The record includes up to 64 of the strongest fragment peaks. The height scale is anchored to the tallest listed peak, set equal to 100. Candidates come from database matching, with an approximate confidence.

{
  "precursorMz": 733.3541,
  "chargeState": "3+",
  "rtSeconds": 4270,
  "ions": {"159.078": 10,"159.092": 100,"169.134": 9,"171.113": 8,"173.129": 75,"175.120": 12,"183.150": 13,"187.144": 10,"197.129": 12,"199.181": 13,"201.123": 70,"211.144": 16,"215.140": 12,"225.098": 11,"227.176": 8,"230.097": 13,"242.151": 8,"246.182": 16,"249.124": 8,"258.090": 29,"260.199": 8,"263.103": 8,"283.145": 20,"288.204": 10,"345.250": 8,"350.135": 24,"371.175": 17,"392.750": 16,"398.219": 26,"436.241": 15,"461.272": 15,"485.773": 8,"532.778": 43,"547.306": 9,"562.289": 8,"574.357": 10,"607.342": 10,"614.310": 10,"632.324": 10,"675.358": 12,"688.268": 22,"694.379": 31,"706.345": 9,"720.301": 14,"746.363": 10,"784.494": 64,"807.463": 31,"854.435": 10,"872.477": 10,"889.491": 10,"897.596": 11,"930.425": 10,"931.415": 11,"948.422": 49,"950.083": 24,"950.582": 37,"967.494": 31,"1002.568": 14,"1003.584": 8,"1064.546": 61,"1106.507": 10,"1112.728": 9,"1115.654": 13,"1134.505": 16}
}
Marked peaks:
- y2 +VK, 246.182
- y3 +V, 345.250
- y3++, 173.129
- y5 +FD, 607.342
- y6 +S, 694.379
- y7 +L, 807.463
- y8 +C(cam), 967.494
- y9 +P, 1064.546
- y9++, 532.778
- b3 +LFH, 398.219
- b5 +SF, 632.324
- b6 +N, 746.363
- b8 +SD, 948.422
- b9 +W, 1134.505
- b5-H2O, 614.310
- a9, 1106.507
- internal-LS, 201.123
- internal-HS, 225.098
- internal-PC(cam)-CO, 230.097
- internal-PC(cam), 258.090
- internal-FD, 263.103
- internal-SFD, 350.135
- internal-PC(cam)L, 371.175
- internal-PC(cam)LSFD, 720.301
- Imm-W, 159.092
ID: LFHSFNSDWPC(cam)LSFDVVK
P(correct): 99%
Modified residues: carbamidomethylation on C11; Formula: C103H144N24O28S; Explained intensity: 58%; Backbone bonds with an ion: 11 of 17; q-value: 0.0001; Precursor neutral mass: 2197.040 Da; Order taken from the database: L1-H3, S4-F5, S7-D8, F14-D15, V17-K18

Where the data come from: Proteins were cut into peptides with trypsin. Spectra were acquired by HCD fragmentation.